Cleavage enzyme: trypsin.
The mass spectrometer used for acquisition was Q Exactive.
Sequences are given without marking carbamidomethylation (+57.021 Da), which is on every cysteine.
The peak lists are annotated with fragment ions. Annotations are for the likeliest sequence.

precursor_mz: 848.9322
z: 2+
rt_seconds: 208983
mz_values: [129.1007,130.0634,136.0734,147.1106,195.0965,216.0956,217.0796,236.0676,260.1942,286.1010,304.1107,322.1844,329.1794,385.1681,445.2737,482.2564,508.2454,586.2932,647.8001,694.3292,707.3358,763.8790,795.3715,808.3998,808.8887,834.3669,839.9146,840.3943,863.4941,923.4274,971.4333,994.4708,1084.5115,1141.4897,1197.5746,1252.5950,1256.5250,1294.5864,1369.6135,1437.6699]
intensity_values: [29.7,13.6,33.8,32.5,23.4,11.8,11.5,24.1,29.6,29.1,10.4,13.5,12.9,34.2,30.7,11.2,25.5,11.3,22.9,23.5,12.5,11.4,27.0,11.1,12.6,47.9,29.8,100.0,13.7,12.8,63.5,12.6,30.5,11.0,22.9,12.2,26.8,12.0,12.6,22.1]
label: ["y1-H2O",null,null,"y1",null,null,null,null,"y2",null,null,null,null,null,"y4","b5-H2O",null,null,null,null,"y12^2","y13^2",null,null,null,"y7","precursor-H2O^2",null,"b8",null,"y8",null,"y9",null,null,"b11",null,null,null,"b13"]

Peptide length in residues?
Its length is 15 residues.

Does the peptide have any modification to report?
The answer is no.

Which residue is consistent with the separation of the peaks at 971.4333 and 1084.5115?
For a gap of 113.0782, the match is leucine or isoleucine (L/I), with residue mass 113.0841.

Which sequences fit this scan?
GLLSELLHNCDGQLK
Estimated probability: 0.99